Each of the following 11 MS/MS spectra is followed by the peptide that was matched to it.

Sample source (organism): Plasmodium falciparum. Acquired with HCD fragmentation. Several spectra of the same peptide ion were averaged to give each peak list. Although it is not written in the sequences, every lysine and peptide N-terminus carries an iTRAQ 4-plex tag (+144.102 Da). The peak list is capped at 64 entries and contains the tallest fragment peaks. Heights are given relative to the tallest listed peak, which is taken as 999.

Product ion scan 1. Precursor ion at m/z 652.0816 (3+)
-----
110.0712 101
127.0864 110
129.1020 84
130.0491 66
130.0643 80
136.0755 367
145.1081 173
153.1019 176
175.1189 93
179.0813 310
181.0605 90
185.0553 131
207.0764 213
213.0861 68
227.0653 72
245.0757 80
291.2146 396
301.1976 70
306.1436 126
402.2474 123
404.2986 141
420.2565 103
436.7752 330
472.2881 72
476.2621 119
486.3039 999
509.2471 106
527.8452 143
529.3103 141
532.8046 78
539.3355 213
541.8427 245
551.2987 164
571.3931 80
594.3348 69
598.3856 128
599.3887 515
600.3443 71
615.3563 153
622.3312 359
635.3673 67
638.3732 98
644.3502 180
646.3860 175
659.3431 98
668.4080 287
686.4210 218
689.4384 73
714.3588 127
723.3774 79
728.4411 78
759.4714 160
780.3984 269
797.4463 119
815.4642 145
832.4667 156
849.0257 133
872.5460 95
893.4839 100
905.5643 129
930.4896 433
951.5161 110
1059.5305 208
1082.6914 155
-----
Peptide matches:
1. LAAEAKPLLLSVLTAR: 0.99
Peak identities: 175.1189 = y1+ | 646.3860 = y6+ | 759.4714 = y7+ | 849.0257 = y15++ | 529.3103 = b4+ | 600.3443 = b5+ | 872.5460 = b6+ | 436.7752 = b6++ | 541.8427 = b8++ | 598.3856 = b9++ | 689.4384 = b11-H2O++ | 145.1081 = cleaved tag

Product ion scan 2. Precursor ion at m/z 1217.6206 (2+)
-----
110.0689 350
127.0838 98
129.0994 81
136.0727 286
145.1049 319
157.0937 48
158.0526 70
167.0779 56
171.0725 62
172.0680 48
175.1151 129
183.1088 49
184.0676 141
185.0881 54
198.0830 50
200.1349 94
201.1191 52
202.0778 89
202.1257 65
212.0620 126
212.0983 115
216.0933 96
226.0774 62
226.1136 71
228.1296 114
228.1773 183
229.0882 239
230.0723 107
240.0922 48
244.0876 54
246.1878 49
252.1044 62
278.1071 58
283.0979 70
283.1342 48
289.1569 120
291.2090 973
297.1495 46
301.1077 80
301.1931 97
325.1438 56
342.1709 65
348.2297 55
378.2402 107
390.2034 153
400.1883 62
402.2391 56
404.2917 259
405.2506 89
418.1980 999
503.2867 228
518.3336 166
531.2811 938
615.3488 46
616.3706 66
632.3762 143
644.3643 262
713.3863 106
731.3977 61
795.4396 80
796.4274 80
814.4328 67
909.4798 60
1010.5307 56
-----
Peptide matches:
1. GSELISTYSNDITNYNNIK: 0.99
Peak identities: 291.2090 = y1+ | 404.2917 = y2+ | 518.3336 = y3+ | 632.3762 = y4+ | 795.4396 = y5+ | 909.4798 = y6+ | 1010.5307 = y7+ | 202.1257 = b1+ | 289.1569 = b2+ | 418.1980 = b3+ | 531.2811 = b4+ | 644.3643 = b5+ | 731.3977 = b6+ | 615.3488 = y4-NH3+ | 400.1883 = b3-H2O+ | 713.3863 = b6-H2O+ | 814.4328 = b7-H2O+ | 390.2034 = a3+ | 503.2867 = a4+ | 616.3706 = a5+ | 183.1088 = IS-H2O internal | 184.0676 = SN-H2O internal | 198.0830 = TN-H2O internal | 200.1349 = NI-CO internal | 201.1191 = IS internal | 202.0778 = SN internal | 216.0933 = TN internal | 228.1296 = NI internal | 229.0882 = NN internal | 230.0723 = ND internal | 278.1071 = NY internal | 342.1709 = NNI internal | 136.0727 = imm. Y | 145.1049 = cleaved tag

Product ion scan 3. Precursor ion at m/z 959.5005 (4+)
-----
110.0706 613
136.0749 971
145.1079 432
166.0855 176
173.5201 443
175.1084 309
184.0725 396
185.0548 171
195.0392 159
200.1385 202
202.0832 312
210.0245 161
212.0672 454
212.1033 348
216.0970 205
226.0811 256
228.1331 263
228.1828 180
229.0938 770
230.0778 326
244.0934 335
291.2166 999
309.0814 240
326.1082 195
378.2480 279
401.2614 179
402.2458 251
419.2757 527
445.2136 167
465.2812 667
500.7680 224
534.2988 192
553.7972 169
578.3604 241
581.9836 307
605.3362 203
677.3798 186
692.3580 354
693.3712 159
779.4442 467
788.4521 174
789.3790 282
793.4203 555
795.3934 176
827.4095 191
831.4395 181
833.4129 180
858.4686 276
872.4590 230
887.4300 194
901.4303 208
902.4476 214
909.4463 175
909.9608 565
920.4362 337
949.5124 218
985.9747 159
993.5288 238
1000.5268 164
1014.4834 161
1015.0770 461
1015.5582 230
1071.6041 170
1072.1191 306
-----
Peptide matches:
1. KEQNPDLSQKDSLILNENNNDSLTSADQK: 0.90
Peak identities: 291.2166 = y1+ | 419.2757 = y2+ | 534.2988 = y3+ | 605.3362 = y4+ | 692.3580 = y5+ | 793.4203 = y6+ | 993.5288 = y8+ | 788.4521 = b4+ | 1000.5268 = b6+ | 500.7680 = b6++ | 858.4686 = b11++ | 1015.0770 = b14++ | 1071.6041 = b15++ | 401.2614 = y2-H2O+ | 402.2458 = y2-NH3+ | 949.5124 = b13-H2O++ | 145.1079 = cleaved tag | 693.3712 = y5+ 13C | 1072.1191 = b15++ 13C

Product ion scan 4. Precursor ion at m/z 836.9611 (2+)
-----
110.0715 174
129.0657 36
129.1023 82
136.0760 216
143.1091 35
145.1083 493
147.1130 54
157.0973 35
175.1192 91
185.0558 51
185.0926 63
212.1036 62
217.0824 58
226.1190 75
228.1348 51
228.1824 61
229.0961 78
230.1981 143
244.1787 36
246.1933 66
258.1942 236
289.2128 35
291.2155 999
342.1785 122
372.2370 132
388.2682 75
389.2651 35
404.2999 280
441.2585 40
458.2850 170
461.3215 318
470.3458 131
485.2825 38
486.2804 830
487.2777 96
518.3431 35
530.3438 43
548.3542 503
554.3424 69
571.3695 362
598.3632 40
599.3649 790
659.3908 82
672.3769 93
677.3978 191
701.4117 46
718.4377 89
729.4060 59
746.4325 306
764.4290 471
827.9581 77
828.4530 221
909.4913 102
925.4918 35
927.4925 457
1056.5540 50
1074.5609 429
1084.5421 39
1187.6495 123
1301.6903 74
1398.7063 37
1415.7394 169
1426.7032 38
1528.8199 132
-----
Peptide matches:
1. INNLFYSESGLK: 0.99
Peak identities: 291.2155 = y1+ | 404.2999 = y2+ | 461.3215 = y3+ | 548.3542 = y4+ | 677.3978 = y5+ | 764.4290 = y6+ | 927.4925 = y7+ | 1074.5609 = y8+ | 1187.6495 = y9+ | 1301.6903 = y10+ | 1415.7394 = y11+ | 258.1942 = b1+ | 372.2370 = b2+ | 486.2804 = b3+ | 599.3649 = b4+ | 746.4325 = b5+ | 909.4913 = b6+ | 530.3438 = y4-H2O+ | 659.3908 = y5-H2O+ | 1056.5540 = y8-H2O+ | 1398.7063 = y11-NH3+ | 729.4060 = b5-NH3+ | 230.1981 = a1+ | 458.2850 = a3+ | 571.3695 = a4+ | 718.4377 = a5+ | 827.9581 = prec-H2O++ | 828.4530 = prec-NH3++ | 217.0824 = SE internal | 228.1348 = NL internal | 229.0961 = NN internal | 342.1785 = NNL internal | 136.0760 = imm. Y | 145.1083 = cleaved tag | 487.2777 = b3+ 13C

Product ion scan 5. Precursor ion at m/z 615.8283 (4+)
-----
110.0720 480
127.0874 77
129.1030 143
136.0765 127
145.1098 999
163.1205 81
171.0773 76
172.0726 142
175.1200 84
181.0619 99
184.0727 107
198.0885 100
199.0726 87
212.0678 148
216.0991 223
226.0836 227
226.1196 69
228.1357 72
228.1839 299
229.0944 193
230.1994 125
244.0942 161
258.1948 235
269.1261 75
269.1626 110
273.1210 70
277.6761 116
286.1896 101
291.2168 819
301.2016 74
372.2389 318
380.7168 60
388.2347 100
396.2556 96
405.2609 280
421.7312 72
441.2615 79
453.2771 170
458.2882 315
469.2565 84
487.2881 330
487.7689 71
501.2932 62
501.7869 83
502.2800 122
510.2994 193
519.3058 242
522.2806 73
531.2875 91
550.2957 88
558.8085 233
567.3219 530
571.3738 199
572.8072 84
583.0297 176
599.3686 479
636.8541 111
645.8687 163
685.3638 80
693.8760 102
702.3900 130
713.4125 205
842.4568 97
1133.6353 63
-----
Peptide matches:
1. INNINENTNGVNNNKNNK: 0.99
Peak identities: 291.2168 = y1+ | 405.2609 = y2+ | 519.3058 = y3+ | 396.2556 = y4++ | 453.2771 = y5++ | 510.2994 = y6++ | 1133.6353 = y7+ | 567.3219 = y7++ | 702.3900 = y10++ | 502.2800 = y11+++ | 258.1948 = b1+ | 372.2389 = b2+ | 599.3686 = b4+ | 713.4125 = b5+ | 842.4568 = b6+ | 388.2347 = y2-NH3+ | 501.2932 = y3-H2O+ | 501.7869 = y6-NH3++ | 558.8085 = y7-NH3++ | 636.8541 = y9-NH3++ | 693.8760 = y10-NH3++ | 469.2565 = b3-NH3+ | 230.1994 = a1+ | 458.2882 = a3+ | 571.3738 = a4+ | 172.0726 = NG internal | 198.0885 = NT-H2O internal | 216.0991 = NT internal | 226.0836 = NE-H2O internal | 228.1357 = NI internal | 229.0944 = NN internal | 244.0942 = NE internal | 273.1210 = TNG internal | 145.1098 = cleaved tag

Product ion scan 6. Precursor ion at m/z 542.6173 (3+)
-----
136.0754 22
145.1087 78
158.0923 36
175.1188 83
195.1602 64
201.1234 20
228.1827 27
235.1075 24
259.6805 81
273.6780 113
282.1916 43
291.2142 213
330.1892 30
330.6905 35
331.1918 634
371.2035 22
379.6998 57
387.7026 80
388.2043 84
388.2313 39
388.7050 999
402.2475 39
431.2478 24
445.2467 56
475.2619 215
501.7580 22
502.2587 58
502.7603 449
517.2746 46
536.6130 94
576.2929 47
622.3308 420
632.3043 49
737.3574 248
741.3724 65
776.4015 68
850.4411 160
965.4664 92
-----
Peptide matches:
1. KEDDLDFSNVR: 0.99
Peak identities: 175.1188 = y1+ | 388.2313 = y3+ | 475.2619 = y4+ | 622.3308 = y5+ | 737.3574 = y6+ | 850.4411 = y7+ | 965.4664 = y8+ | 273.6780 = b2++ | 331.1918 = b3++ | 776.4015 = b4+ | 388.7050 = b4++ | 445.2467 = b5++ | 502.7603 = b6++ | 576.2929 = b7++ | 158.0923 = y1-NH3+ | 371.2035 = y3-NH3+ | 379.6998 = b4-H2O++ | 536.6130 = prec-H2O+++ | 235.1075 = FS internal | 145.1087 = cleaved tag

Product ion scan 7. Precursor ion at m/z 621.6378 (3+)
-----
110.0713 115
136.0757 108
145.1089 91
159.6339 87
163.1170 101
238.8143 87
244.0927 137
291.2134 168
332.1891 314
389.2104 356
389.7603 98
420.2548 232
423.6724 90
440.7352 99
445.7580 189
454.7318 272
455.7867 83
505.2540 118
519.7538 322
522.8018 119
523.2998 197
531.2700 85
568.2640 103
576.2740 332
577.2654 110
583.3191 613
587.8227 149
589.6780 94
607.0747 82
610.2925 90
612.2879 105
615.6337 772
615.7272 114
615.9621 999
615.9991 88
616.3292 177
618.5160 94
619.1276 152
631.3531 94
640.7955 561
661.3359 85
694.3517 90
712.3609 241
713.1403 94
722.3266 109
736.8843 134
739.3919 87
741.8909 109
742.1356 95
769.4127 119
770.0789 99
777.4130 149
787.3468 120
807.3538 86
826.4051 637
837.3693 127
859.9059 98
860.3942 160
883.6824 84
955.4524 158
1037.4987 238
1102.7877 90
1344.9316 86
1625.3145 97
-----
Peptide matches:
1. KMDNMENEYEK: 0.99
Peak identities: 291.2134 = y1+ | 420.2548 = y2+ | 583.3191 = y3+ | 712.3609 = y4+ | 826.4051 = y5+ | 955.4524 = y6+ | 332.1891 = b3++ | 777.4130 = b4+ | 389.2104 = b4++ | 454.7318 = b5++ | 1037.4987 = b6+ | 576.2740 = b7++ | 640.7955 = b8++ | 722.3266 = b9++ | 694.3517 = y4-H2O+ | 615.6337 = prec-H2O+++ | 615.9621 = prec-NH3+++ | 244.0927 = EN internal | 136.0757 = imm. Y | 145.1089 = cleaved tag

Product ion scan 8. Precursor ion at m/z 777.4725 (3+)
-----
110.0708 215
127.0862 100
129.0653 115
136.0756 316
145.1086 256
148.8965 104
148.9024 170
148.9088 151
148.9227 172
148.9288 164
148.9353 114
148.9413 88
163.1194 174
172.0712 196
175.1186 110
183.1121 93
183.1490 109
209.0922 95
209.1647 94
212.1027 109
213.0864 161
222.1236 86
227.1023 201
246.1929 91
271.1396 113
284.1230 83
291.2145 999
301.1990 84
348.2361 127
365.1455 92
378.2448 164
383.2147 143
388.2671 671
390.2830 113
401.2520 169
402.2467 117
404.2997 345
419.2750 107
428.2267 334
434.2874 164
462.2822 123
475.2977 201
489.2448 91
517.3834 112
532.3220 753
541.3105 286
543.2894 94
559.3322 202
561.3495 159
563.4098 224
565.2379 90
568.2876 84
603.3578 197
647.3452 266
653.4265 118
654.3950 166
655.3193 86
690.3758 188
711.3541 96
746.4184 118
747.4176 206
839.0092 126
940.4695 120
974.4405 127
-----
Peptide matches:
1. GPEIIIEEVKEEIKK: 0.90
Peak identities: 291.2145 = y1+ | 563.4098 = y2+ | 653.4265 = y7++ | 839.0092 = y10++ | 428.2267 = b3+ | 541.3105 = b4+ | 654.3950 = b5+ | 145.1086 = cleaved tag

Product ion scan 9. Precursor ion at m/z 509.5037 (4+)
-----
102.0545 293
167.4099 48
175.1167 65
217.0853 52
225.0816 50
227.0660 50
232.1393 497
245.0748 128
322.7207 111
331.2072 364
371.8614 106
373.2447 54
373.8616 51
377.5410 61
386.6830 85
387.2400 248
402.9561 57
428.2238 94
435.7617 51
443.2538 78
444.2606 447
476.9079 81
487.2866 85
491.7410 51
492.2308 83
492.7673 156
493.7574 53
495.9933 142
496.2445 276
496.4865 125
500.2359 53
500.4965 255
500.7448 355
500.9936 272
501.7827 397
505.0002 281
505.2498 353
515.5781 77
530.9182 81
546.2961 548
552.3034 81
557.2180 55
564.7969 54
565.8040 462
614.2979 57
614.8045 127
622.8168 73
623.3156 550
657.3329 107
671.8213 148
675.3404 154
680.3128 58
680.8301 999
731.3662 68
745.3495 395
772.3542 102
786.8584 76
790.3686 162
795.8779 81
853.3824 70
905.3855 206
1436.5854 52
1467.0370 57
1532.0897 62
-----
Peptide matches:
1. KNLENNEDDETNVGR: 0.99
Peak identities: 175.1167 = y1+ | 232.1393 = y2+ | 331.2072 = y3+ | 546.2961 = y5+ | 675.3404 = y6+ | 790.3686 = y7+ | 905.3855 = y8+ | 322.7207 = b3++ | 387.2400 = b4++ | 444.2606 = b5++ | 565.8040 = b7++ | 623.3156 = b8++ | 680.8301 = b9++ | 745.3495 = b10++ | 795.8779 = b11++ | 428.2238 = y4-NH3+ | 657.3329 = y6-H2O+ | 772.3542 = y7-H2O+ | 386.6830 = y7-H2O++ | 492.7673 = b6-NH3++ | 614.8045 = b8-NH3++ | 671.8213 = b9-H2O++ | 505.0002 = prec-H2O++++ | 505.2498 = prec-NH3++++ | 217.0853 = ED-CO internal | 227.0660 = ED-H2O internal | 245.0748 = ED internal | 102.0545 = imm. E

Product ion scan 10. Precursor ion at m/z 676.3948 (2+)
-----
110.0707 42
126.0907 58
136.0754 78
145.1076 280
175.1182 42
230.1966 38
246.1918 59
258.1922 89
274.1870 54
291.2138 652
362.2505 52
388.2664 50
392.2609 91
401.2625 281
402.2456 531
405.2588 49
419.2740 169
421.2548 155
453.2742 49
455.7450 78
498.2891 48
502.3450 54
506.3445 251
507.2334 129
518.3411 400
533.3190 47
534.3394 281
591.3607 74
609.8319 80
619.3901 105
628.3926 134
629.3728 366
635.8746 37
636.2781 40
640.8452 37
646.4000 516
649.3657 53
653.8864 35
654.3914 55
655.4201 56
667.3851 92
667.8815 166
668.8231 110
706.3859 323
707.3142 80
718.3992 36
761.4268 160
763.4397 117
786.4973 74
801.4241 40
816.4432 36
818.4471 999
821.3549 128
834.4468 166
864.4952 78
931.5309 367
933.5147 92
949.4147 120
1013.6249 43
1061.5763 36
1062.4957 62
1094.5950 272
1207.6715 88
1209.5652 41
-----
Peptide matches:
1. IYIGDQVQK: 0.99
Peak identities: 291.2138 = y1+ | 419.2740 = y2+ | 518.3411 = y3+ | 646.4000 = y4+ | 761.4268 = y5+ | 818.4471 = y6+ | 931.5309 = y7+ | 1094.5950 = y8+ | 258.1922 = b1+ | 421.2548 = b2+ | 534.3394 = b3+ | 591.3607 = b4+ | 706.3859 = b5+ | 834.4468 = b6+ | 933.5147 = b7+ | 1061.5763 = b8+ | 274.1870 = y1-NH3+ | 401.2625 = y2-H2O+ | 402.2456 = y2-NH3+ | 628.3926 = y4-H2O+ | 629.3728 = y4-NH3+ | 801.4241 = y6-NH3+ | 816.4432 = b6-H2O+ | 230.1966 = a1+ | 506.3445 = a3+ | 667.3851 = prec-H2O++ | 667.8815 = prec-NH3++ | 136.0754 = imm. Y | 145.1076 = cleaved tag

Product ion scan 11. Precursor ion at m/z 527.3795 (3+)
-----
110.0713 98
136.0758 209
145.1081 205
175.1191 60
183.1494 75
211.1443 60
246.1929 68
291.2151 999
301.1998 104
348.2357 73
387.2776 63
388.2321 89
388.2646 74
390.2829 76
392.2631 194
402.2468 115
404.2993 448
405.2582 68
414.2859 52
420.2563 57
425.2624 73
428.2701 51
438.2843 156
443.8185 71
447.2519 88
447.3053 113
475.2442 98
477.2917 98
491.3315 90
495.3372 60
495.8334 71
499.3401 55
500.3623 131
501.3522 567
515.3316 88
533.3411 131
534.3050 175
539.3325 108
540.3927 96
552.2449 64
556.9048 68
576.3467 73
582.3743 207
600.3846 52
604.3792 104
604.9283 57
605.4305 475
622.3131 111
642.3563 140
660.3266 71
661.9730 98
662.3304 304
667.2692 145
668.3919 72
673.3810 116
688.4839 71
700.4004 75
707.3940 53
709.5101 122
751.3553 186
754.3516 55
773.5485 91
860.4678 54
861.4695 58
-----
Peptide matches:
1. LLPIIIKPIK: 0.99
Peak identities: 291.2151 = y1+ | 404.2993 = y2+ | 501.3522 = y3+ | 773.5485 = y4+ | 387.2776 = y4++ | 443.8185 = y5++ | 500.3623 = y6++ | 556.9048 = y7++ | 605.4305 = y8++ | 661.9730 = y9++ | 540.3927 = b7++ | 709.5101 = PIIIK internal | 145.1081 = cleaved tag